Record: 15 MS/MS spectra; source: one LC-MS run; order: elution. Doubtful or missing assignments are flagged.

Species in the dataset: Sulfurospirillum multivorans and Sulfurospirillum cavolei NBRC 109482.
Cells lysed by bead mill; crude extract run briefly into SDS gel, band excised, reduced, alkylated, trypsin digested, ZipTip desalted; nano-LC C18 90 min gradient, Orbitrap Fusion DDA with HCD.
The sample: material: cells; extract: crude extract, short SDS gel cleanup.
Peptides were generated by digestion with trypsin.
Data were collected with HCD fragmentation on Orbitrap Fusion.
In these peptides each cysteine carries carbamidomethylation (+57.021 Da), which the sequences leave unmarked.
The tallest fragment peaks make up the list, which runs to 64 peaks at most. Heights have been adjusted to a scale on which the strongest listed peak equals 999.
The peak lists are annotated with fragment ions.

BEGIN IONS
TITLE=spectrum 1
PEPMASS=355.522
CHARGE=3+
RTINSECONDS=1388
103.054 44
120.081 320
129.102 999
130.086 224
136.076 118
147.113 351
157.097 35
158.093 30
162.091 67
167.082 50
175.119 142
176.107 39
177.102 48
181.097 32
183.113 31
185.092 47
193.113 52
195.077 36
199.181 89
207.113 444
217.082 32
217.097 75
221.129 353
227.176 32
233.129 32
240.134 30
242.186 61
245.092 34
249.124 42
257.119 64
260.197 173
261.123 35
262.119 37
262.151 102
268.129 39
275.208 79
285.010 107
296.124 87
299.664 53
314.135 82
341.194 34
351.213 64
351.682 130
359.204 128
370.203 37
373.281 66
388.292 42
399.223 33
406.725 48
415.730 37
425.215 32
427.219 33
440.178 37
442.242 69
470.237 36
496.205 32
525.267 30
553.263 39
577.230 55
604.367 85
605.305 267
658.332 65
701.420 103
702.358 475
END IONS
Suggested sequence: not identified

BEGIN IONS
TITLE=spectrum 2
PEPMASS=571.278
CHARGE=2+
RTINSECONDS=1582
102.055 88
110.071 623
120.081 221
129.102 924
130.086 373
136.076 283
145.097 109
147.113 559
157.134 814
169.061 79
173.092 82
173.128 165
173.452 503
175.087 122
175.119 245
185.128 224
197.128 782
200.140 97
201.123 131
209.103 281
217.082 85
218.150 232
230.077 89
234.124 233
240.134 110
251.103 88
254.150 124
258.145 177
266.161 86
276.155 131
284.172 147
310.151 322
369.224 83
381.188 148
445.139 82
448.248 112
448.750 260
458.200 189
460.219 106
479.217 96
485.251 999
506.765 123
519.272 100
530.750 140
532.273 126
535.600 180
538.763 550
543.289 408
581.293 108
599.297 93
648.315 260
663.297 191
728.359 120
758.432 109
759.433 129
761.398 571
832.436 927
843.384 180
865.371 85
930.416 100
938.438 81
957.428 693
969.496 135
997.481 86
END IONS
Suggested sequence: unidentified

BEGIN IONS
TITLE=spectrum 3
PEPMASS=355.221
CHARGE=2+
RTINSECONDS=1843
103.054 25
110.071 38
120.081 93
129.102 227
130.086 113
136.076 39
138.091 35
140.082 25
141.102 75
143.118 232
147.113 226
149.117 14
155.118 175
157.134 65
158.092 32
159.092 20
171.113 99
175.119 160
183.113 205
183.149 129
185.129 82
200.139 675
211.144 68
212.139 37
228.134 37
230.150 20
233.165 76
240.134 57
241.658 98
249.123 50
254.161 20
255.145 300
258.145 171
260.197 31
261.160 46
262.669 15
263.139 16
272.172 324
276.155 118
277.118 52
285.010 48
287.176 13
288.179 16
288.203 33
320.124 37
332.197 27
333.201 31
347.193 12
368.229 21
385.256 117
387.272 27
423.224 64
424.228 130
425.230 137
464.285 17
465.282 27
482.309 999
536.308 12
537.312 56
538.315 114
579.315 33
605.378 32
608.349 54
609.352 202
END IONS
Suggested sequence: not identified

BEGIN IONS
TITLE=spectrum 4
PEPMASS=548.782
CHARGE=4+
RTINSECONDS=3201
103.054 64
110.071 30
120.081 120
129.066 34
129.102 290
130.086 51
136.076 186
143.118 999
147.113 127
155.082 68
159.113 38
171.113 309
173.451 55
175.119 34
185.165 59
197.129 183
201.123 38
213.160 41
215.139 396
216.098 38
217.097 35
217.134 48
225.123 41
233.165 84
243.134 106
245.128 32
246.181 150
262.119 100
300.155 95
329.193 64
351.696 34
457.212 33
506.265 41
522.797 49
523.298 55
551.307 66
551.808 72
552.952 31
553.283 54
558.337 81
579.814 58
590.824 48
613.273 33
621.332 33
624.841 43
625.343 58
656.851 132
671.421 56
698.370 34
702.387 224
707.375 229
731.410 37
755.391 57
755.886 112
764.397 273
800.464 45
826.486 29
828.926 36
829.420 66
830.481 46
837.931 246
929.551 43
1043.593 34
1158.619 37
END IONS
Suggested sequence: not identified

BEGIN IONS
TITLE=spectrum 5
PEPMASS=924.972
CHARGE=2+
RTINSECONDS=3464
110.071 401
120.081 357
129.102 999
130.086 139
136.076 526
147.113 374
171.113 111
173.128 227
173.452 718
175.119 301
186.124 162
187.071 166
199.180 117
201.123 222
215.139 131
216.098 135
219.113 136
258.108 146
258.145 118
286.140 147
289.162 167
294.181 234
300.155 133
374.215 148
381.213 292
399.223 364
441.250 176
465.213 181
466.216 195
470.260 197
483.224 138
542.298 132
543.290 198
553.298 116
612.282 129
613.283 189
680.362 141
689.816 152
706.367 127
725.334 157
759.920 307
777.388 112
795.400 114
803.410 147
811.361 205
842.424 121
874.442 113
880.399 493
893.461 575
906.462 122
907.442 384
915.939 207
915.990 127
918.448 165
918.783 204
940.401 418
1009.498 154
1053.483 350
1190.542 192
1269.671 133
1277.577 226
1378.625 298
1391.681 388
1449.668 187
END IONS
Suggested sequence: not identified

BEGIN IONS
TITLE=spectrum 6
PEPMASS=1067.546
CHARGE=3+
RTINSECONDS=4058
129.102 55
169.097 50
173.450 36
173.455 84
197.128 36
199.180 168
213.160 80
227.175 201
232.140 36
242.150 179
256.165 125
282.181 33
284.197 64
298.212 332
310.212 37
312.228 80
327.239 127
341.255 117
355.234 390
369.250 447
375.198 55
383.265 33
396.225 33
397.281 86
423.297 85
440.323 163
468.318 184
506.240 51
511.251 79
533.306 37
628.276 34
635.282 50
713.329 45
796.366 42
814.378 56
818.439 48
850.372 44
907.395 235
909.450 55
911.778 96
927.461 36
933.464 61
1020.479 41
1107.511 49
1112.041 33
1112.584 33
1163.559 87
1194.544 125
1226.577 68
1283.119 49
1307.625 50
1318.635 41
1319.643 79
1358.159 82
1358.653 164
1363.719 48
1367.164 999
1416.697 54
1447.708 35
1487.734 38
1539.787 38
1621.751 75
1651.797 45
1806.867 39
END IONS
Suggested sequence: unassigned

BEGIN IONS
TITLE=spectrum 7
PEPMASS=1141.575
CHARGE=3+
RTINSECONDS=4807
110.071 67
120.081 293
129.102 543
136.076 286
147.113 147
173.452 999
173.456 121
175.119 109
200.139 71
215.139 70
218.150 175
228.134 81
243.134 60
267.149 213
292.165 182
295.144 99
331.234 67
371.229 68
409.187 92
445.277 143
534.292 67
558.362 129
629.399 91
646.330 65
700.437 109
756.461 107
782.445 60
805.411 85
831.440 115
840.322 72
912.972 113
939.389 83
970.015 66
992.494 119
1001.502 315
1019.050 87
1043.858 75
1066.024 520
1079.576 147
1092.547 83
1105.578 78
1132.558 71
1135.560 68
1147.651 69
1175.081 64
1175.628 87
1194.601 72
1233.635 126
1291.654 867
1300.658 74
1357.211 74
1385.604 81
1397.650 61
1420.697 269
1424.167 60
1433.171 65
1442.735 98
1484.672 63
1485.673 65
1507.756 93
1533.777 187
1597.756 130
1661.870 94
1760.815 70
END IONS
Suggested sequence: no peptide assigned

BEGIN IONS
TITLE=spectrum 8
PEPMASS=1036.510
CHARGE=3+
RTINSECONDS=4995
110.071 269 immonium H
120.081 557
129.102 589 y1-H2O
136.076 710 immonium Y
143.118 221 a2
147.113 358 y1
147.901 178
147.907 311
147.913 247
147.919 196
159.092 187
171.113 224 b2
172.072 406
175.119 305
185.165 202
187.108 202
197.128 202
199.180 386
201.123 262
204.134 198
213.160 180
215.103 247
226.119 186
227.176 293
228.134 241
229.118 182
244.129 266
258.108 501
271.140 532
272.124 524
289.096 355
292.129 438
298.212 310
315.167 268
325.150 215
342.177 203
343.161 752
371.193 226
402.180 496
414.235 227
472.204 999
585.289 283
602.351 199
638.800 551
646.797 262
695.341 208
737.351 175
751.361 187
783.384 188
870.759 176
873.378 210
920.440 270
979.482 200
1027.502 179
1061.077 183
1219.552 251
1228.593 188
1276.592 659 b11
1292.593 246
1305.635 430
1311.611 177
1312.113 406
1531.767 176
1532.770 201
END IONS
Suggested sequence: IGDYYYTLMVGICTHLGCVPKYDAAVK 60% / VIKDM[Oxidation]IINTDDFYQRFDLLDAFVDGK 10% / none of these 30%
The fragments do not clearly separate these candidates.

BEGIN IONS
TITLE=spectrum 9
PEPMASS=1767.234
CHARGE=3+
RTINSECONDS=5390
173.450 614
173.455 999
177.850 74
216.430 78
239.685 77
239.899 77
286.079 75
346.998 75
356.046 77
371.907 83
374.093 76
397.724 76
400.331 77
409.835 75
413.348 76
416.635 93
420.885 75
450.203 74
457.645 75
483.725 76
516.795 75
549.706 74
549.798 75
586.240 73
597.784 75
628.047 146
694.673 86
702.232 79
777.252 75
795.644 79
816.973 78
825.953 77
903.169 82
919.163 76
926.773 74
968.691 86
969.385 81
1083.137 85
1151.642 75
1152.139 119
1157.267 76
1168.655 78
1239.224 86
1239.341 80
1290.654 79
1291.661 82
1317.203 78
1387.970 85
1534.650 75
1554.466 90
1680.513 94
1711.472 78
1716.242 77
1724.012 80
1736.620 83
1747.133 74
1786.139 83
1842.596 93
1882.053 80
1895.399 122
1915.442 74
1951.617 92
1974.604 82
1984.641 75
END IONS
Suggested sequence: unassigned

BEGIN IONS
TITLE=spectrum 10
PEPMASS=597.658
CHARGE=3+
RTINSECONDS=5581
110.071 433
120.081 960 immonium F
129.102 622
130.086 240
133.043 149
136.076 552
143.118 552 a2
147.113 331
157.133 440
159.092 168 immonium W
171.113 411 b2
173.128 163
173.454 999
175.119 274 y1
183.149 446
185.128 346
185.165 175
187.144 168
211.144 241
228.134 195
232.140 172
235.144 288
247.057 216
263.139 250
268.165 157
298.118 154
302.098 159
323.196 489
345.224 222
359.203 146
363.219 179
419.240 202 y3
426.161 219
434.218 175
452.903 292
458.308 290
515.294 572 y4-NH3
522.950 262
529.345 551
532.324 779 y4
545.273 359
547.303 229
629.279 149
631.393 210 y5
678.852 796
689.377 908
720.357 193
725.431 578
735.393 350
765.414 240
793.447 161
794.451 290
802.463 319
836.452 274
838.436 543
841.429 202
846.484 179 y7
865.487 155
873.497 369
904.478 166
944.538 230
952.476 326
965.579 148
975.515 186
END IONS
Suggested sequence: AVEWQAFLNTVIFPR 90%

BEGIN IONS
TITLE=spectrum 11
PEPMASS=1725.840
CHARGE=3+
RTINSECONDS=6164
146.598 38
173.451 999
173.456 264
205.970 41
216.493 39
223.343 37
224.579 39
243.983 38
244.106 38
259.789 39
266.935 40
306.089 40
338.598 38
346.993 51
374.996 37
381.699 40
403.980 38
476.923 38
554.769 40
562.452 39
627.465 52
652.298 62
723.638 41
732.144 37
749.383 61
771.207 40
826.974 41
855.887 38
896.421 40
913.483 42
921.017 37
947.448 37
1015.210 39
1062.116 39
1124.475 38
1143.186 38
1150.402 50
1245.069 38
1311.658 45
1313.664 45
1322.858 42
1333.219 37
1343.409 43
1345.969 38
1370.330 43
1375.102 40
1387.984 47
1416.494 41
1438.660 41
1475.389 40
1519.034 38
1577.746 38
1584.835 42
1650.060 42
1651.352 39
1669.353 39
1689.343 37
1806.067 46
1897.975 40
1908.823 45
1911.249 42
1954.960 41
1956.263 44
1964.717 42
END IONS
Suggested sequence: no reliable match

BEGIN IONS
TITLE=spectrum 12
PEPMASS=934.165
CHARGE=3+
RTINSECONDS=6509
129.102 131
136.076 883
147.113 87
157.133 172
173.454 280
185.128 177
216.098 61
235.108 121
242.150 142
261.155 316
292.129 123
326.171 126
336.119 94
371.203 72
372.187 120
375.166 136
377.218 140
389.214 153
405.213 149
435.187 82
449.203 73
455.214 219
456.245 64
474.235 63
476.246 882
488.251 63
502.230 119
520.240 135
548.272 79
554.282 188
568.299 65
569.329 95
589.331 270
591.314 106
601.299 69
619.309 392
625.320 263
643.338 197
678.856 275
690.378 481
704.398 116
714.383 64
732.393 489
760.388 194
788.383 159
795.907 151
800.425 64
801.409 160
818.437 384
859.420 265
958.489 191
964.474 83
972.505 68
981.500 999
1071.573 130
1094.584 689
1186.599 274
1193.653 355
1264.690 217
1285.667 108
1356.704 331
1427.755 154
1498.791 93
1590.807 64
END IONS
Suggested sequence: no peptide assigned

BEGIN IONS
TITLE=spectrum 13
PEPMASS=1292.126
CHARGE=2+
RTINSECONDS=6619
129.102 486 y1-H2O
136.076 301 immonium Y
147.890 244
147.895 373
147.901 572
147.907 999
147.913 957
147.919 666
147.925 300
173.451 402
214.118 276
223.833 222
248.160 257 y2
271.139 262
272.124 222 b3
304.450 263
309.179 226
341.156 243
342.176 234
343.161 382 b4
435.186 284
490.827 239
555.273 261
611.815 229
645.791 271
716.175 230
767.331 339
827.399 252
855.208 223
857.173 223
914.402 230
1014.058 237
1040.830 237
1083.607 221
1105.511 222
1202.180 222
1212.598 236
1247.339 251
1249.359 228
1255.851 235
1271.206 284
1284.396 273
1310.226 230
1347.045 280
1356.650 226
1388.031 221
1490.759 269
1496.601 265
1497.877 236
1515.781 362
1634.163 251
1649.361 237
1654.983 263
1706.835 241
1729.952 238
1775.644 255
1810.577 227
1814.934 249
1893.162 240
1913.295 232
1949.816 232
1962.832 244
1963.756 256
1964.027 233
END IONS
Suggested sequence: GDVAVNYNLYSSGMHVETIERTK 60% / none of these 40%

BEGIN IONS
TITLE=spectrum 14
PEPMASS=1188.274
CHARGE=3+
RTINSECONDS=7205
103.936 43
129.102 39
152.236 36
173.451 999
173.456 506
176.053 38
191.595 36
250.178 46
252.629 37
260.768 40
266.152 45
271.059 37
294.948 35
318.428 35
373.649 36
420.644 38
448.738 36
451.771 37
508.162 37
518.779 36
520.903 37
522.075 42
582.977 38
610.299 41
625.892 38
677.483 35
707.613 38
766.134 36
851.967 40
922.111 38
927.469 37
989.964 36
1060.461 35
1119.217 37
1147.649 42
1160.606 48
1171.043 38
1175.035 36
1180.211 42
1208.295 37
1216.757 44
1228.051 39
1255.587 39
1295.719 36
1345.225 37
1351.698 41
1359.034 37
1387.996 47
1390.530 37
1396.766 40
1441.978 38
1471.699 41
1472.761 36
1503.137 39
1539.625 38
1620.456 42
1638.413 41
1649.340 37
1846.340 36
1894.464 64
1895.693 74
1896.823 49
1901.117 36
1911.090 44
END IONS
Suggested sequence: unidentified

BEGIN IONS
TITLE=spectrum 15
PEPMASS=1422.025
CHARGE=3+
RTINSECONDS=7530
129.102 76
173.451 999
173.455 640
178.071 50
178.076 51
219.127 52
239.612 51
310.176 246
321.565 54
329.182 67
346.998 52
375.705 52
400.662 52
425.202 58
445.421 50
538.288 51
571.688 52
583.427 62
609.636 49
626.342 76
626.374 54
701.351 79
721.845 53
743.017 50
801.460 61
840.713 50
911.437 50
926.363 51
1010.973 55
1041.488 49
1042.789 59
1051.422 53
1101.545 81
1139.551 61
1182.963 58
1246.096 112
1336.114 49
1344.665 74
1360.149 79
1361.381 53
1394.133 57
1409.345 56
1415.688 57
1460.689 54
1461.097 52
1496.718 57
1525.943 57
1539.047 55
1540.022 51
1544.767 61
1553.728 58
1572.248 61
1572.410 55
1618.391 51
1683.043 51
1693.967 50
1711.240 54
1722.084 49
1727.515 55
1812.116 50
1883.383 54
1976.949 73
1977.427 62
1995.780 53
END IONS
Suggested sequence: none found